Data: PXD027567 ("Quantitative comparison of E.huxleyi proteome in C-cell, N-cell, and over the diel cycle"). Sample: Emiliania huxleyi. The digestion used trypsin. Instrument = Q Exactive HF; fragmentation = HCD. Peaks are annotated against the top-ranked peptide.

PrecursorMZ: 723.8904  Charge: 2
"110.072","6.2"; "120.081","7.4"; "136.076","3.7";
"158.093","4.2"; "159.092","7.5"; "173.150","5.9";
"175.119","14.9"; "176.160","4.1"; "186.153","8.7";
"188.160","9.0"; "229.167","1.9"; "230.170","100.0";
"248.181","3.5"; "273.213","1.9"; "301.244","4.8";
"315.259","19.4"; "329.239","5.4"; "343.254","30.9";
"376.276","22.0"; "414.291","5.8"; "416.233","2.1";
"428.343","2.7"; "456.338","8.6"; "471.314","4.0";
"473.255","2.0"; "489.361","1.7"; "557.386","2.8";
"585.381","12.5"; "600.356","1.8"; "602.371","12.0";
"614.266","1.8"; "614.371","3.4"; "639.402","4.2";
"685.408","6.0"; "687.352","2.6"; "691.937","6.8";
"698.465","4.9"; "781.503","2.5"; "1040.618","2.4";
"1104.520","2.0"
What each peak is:
175.12 y(1) +R
1104.52 y(11)
343.25 b(1) +[TMT6plex]-I
414.29 b(2) +A
471.31 b(3) +G
639.40 b(5) +PA
158.09 y(1)-NH3
315.26 a(1)
120.08 imm. F
159.09 imm. W
230.17 whole tag
ID: [TMT6plex]-IAGPAFAGGWDR, 0.90
PTMs: a TMT 6/10/11-plex tag on the N-terminus; Elemental formula: C64[13C]4H100N17[15N]O17; Mass error: +3.0 ppm; Bond coverage: 5 of 11; Neutral mass: 1445.766 Da; Residues whose order the peaks leave open: P4-A5, F6-D11